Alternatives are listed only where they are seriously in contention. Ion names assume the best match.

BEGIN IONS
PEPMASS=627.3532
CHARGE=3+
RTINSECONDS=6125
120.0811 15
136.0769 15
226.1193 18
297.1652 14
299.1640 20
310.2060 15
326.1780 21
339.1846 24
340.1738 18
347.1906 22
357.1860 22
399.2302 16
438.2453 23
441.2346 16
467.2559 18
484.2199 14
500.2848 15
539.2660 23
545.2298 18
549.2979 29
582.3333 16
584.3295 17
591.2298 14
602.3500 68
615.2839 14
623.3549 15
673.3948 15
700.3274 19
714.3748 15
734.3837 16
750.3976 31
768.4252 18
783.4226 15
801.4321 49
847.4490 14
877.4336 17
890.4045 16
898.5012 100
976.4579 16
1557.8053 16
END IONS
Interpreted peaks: 602.3500 y6 | 673.3948 y7 | 801.4321 y9 | 898.5012 y10 | 500.2848 y11²⁺ | 226.1193 b2 | 467.2559 b4 | 768.4252 b7 | 584.3295 y6-H2O | 783.4226 y9-H2O | 441.2346 y10-NH3²⁺ | 549.2979 b5-NH3
Suggested sequence: QPIQVTTITPGAAPGTTVK
Confidence in the match: high, 90%
Modified residues: none | Calculated mass: 1879.0415 Da | Error: -2.0 ppm | Matched intensity: 43% | Neutral mass: 1879.038 Da | Order not fixed by the main ion series: Q1-P2, I3-Q4, V5-T7, G11-A12, P14-K19

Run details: Enzyme: trypsin. What were the spectra measured on? TripleTOF 5600.